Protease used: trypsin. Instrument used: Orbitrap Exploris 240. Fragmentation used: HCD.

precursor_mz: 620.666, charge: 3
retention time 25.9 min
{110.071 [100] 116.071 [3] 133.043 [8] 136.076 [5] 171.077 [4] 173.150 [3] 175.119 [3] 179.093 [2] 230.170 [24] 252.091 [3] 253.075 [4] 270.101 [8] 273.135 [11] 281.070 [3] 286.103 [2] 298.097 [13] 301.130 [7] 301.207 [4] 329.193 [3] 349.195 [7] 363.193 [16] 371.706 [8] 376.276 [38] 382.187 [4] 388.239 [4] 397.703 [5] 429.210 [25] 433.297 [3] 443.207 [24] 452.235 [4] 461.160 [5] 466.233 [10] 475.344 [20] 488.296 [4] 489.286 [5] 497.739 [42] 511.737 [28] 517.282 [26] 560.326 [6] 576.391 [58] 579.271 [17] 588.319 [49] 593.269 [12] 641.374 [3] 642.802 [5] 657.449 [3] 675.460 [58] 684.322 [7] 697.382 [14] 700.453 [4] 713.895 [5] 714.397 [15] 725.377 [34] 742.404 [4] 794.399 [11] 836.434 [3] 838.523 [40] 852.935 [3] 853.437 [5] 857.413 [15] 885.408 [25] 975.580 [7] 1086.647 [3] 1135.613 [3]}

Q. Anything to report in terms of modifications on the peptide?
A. Yes. On the peptide: a TMT 6/10/11-plex tag on the N-terminus, carbamidomethylation on C6 and a TMT 6/10/11-plex tag on K12.

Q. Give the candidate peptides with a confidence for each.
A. (+229.16)-ASEAHC(+57.02)HYVTVK(+229.16) (confidence 99%)

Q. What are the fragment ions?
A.
ion	m/z
imm(H)	110.071
imm(C(cam))	133.043
imm(Y)	136.076
whole tag	230.170
HC(+57.02)-CO internal	270.101
HY-CO internal	273.135
HC(+57.02) internal	298.097
HY internal	301.130
b1+	301.207
b5++	363.193
y1+	376.276
b2+	388.239
b6++	443.207
C(+57.02)HY internal	461.160
y2+	475.344
y6++	488.296
a3+	489.286
b7++	511.737
b3+	517.282
a4+	560.326
y3+	576.391
b4+	588.319
b8++	593.269
b9++	642.802
y4-H2O+	657.449
y4+	675.460
b10-H2O++	684.322
a5+	697.382
b5+	725.377
y5+	838.523
a6+	857.413
b6+	885.408
y6+	975.580
y7+	1135.613

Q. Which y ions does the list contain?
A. y1, y2, y3, y4, y5, y6 and y7.

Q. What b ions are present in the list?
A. b1, b2, b3, b4, b5, b6, b7, b8 and b9.

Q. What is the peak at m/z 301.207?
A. The peak at m/z 301.207 is assigned to b1+, which represents the first residue (A), charge 1+.